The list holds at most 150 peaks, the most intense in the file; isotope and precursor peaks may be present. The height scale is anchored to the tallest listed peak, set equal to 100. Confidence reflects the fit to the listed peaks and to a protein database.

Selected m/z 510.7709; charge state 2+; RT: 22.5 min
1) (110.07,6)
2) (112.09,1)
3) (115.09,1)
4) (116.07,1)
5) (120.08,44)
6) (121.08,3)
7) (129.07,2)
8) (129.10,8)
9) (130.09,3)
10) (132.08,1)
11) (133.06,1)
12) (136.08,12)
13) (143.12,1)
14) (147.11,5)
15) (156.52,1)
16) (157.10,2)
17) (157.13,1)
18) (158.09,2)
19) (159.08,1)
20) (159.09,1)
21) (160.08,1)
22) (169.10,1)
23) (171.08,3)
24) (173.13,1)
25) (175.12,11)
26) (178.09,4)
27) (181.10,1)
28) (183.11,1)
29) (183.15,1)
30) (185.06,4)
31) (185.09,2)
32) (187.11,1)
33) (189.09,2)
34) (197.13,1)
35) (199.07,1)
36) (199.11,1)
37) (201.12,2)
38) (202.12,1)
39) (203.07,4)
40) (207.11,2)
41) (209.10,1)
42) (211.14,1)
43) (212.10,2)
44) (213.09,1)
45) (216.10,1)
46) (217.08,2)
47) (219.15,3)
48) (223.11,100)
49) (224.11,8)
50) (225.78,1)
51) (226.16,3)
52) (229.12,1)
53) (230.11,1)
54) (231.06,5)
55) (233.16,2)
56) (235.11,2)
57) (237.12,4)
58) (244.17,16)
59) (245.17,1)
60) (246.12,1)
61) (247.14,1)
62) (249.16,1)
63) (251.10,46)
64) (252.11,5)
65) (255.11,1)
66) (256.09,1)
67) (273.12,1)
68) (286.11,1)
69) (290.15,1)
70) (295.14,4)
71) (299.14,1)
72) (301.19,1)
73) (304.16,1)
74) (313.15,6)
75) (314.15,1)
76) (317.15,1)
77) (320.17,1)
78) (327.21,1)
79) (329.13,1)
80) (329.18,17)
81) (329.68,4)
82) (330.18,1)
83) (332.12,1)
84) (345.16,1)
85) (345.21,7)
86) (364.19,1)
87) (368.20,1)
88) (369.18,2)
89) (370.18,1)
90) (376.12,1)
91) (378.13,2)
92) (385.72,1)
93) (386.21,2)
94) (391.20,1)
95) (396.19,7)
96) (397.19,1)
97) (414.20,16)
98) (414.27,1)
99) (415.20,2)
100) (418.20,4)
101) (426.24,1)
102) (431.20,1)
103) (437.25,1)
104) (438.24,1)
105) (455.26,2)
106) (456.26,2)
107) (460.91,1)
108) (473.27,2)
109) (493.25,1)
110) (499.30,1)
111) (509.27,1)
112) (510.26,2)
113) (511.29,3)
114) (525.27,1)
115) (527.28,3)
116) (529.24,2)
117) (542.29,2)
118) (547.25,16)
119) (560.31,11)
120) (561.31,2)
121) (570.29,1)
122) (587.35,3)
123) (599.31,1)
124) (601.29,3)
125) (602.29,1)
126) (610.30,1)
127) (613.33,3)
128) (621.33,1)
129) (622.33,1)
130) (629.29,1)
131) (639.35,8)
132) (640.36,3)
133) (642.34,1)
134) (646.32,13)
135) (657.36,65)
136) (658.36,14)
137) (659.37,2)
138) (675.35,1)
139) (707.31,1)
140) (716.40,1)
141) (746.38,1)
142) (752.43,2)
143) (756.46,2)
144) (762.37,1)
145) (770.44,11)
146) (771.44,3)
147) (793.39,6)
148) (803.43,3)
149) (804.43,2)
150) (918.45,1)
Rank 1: SYLPSQTPK - 99%
Modified residues: none; Formula: C46H73N11O15; Calculated monoisotopic mass: 1019.5288 Da; Precursor error: -1.5 ppm; Matched intensity: 63%; Neutral mass: 1019.527 Da
Fragment ions:
y1-H2O 129.10
y1-NH3 130.09
Y immonium 136.08
y1 147.11
int. PS-CO 157.10
int. TP-H2O 181.10
int. LP-CO 183.15
int. PS 185.09
int. TP 199.11
int. QT-CO 202.12
int. LP 211.14
int. QT-H2O 212.10
int. SQ 216.10
a2 223.11
a2 isotope 224.11
y2-H2O 226.16
int. QT 230.11
y2 244.17
y2 isotope 245.17
b2 251.10
b2 isotope 252.11
int. PSQ-H2O 295.14
int. SQT-H2O 299.14
int. PSQ 313.15
int. PSQ isotope 314.15
int. SQT 317.15
y6-H2O++ 320.17
y3-H2O 327.21
y6++ 329.18
y6++ isotope 329.68
y6++ 2nd isotope 330.18
y3 345.21
b3 364.19
y7++ 385.72
int. PSQT 414.20
int. PSQT isotope 415.20
int. LPSQ 426.24
y4-H2O 455.26
y4 473.27
y5-H2O 542.29
y5 560.31
y5 isotope 561.31
y6-H2O 639.35
y6-H2O isotope 640.36
y6 657.36
y6 isotope 658.36
y6 2nd isotope 659.37
y7-H2O 752.43
y7 770.44
y7 isotope 771.44

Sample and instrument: The sample was taken from Triticum aestivum. Recorded for this sample: material: protoplasts; genotype: transient expression of TaSGT1-GFP; treatment: bait TaSGT1-GFP; time: 16 h after transfection; extract: immunoprecipitation eluate. Protease used: trypsin. The peptide ions were fragmented by HCD.